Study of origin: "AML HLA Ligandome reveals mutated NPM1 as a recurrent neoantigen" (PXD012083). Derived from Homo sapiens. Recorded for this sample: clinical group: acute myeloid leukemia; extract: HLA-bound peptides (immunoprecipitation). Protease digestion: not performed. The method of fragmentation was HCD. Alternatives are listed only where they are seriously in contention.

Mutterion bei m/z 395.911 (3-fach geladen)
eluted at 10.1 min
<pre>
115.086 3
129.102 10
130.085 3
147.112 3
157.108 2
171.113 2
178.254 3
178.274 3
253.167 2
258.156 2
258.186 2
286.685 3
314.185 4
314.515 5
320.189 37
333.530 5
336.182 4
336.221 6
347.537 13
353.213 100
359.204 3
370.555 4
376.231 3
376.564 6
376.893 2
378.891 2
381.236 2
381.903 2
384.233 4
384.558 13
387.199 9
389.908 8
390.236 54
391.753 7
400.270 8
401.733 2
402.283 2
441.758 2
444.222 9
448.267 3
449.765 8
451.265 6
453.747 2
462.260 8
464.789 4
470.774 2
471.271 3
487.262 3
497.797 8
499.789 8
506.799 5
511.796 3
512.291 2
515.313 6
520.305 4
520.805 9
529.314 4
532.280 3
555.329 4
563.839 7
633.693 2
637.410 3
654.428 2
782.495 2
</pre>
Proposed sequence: RTEGARLRVK, firm
Mods: none | Formula: C49H92N20O14 | Share of listed intensity explained: 34% | Backbone bonds with an ion: 8 of 9 | Observed mass: 1184.711 Da | Residues whose order the peaks leave open: A5-R6
Ions assigned:
* 129.102 = y1-H2O
* 130.085 = y1-NH3
* 147.112 = y1
* 258.156 = b2
* 258.186 = y4++
* 336.182 = b6++
* 359.204 = a3
* 387.199 = b3
* 389.908 = prec-H2O+++
* 390.236 = prec-NH3+++
* 391.753 = y7-NH3++
* 400.270 = y7++
* 402.283 = y3
* 444.222 = b4
* 462.260 = b8-NH3++
* 464.789 = y8++
* 470.774 = b8++
* 506.799 = y9-NH3++
* 511.796 = b9-NH3++
* 515.313 = y9++
* 520.305 = b9++
* 782.495 = y7-NH3